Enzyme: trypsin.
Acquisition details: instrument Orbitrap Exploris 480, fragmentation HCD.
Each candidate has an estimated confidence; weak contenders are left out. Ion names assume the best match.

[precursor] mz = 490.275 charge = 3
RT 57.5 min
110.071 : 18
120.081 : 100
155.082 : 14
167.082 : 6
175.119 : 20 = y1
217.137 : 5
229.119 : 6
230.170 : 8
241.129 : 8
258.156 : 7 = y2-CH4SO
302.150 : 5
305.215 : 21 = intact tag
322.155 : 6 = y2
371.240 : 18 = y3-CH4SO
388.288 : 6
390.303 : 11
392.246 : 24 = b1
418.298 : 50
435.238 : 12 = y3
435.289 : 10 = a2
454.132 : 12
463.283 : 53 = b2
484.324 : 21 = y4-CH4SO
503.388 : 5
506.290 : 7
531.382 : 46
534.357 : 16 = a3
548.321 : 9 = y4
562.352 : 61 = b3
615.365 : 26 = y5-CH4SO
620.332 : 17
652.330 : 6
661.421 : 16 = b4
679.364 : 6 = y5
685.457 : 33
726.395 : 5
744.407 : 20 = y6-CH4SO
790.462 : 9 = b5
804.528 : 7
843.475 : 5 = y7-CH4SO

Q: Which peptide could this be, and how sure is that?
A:
1) [+304.2071]-SAVVEMLIM[+15.9949]R: very strong, 99%

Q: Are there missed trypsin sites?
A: Missed cleavages: none.

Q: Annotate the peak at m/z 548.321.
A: The peak at m/z 548.321 is y4: the last 4 residues (LIMR), charge 1+.